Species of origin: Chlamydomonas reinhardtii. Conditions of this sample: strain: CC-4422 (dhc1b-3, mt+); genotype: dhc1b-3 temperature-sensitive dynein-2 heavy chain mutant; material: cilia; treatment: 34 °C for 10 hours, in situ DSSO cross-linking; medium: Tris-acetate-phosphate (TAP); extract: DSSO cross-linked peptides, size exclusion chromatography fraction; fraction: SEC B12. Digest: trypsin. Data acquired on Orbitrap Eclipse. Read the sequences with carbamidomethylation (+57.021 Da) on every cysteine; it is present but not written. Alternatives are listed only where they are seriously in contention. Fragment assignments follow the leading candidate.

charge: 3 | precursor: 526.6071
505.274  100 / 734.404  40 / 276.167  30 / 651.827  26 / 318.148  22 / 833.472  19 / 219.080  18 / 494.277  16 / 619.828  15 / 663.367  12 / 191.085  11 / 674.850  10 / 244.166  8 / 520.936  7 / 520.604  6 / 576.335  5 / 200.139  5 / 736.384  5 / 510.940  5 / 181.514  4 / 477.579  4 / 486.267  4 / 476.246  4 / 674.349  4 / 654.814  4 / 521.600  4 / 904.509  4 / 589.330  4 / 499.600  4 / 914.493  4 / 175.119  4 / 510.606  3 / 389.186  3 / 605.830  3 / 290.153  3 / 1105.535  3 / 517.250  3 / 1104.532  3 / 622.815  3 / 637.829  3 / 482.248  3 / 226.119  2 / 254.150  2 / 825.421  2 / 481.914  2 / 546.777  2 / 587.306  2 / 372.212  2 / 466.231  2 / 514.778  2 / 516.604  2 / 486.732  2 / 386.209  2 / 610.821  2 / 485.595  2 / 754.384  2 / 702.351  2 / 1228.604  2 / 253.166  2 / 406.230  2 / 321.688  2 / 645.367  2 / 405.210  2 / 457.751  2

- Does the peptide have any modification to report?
  Yes. Modification list: oxidation on M8.

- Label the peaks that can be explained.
  y_1+ = 175.119 | y_2+ = 276.167 | y_3+ = 405.210 | y_4+ = 476.246 | y_5+ = 589.330 | y_9++ = 546.777 | y_11++ = 654.814 | b_4+ = 486.267 | b_5++ = 321.688 | b_6++ = 386.209 | b_10++ = 587.306 | b_11++ = 651.827 | b_12++ = 702.351 | y_9-CH4SO++ = 514.778 | y_11-CH4SO++ = 622.815 | b_2-NH3+ = 253.166 | b_6-NH3+ = 754.384 | b_7-NH3+ = 825.421 | b_8-NH3++ = 486.732 | p-CH4SO+++ = 505.274 | p-H2O+++ = 520.604 | p-NH3+++ = 520.936

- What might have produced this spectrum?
  LRTDREAM(ox)LAETR [0.99]

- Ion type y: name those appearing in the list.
  y1, y2, y3, y4, y5, y9 and y11.

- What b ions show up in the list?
  b4, b5, b6, b10, b11 and b12.

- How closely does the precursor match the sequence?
  Theoretical m/z = 526.6070, thus error = +0.2 ppm.